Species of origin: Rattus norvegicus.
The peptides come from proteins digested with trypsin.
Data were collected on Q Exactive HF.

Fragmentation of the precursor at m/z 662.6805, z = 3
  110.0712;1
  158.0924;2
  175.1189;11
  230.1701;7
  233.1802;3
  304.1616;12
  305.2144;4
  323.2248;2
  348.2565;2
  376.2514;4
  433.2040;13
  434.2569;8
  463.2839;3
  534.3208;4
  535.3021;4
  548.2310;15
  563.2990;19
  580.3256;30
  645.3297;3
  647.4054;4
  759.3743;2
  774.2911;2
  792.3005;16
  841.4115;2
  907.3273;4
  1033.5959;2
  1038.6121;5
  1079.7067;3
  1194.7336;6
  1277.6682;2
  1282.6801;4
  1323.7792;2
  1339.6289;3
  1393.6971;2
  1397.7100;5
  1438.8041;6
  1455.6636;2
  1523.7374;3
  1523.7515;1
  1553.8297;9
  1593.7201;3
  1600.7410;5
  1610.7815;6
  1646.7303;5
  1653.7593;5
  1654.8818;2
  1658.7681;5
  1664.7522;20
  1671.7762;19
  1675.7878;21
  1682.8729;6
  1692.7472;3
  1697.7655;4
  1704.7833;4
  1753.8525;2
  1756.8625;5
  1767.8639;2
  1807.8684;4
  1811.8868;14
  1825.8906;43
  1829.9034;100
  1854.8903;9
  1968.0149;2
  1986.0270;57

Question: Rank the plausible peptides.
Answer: [TMTpro]-ASAIK[TMTpro]DEDDEER, 99%

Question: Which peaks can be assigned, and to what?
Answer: 175.1189 is y1; 304.1616 is y2; 433.2040 is y3; 548.2310 is y4; 792.3005 is y6; 907.3273 is y7; 1339.6289 is y8; 1523.7515 is y10; 1610.7815 is y11; 376.2514 is b1; 463.2839 is b2; 534.3208 is b3; 647.4054 is b4; 1079.7067 is b5; 1194.7336 is b6; 1323.7792 is b7; 1438.8041 is b8; 1553.8297 is b9; 1682.8729 is b10; 158.0924 is y1-NH3; 774.2911 is y6-H2O; 348.2565 is a1; 1654.8818 is a10; 1986.0270 is prec; 305.2144 is cleaved tag

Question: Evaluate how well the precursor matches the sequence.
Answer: The error is -0.1 ppm, given a calculated m/z of 662.6806.

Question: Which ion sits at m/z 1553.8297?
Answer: m/z 1553.8297 = b9; the first 9 residues (ASAIKDEDD), charge 1+.

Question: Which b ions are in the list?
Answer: b1, b2, b3, b4, b5, b6, b7, b8, b9 and b10.